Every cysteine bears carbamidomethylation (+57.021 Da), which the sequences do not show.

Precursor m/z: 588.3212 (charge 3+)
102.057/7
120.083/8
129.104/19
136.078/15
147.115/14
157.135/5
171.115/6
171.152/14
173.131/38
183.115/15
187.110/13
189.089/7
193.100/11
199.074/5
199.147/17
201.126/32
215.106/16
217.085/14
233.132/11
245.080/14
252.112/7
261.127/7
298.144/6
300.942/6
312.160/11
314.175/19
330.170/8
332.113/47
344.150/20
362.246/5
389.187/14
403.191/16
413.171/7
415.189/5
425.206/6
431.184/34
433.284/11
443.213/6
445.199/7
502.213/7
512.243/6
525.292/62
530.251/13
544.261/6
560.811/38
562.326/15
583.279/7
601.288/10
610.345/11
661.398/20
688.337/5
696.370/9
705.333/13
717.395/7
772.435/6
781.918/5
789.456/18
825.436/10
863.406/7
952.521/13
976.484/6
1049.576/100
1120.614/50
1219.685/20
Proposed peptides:
1. ISEDVVAPYQVEASKK - 0.99
Calculated mass: 1761.9149 Da; Explained intensity: 84%; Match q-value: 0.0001; From protein: Acyl-ACP thioesterase (CKN69_04045, A0A7Z8G517); Taxon: Carnobacterium divergens
Interpreted peaks:
102.057  E immonium
129.104  y(1)-H2O
136.078  Y immonium
147.115  y(1)
171.115  internal VA
171.152  internal VV-CO
173.131  a(2)
183.115  b(2)-H2O
187.110  internal DV-CO
189.089  internal SE-CO
199.074  internal SE-H2O
199.147  internal VV
201.126  b(2)
215.106  internal DV
217.085  internal SE
233.132  internal PY-CO
245.080  internal ED
261.127  internal PY
312.160  b(3)-H2O
314.175  internal DVV
330.170  b(3)
332.113  internal SED
344.150  internal EDV
362.246  y(3)
389.187  internal PYQ
431.184  internal SEDV
433.284  y(4)
445.199  b(4)
525.292  y(9)²⁺
560.811  y(10)²⁺
562.326  y(5)
610.345  y(11)²⁺
661.398  y(6)
688.337  internal PYQVEA
696.370  b(7)-H2O
717.395  y(13)²⁺
772.435  y(7)-NH3
781.918  y(14)²⁺
789.456  y(7)
825.436  y(15)²⁺
952.521  y(8)
1049.576  y(9)
1120.614  y(10)
1219.685  y(11)

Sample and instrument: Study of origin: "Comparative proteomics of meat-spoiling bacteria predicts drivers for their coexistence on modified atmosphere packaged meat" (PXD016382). The sample: material: bacterial cells; medium: meat simulation medium; time: exponential growth phase. Protease for the digest: trypsin. Instrument: Q Exactive HF-X, HCD.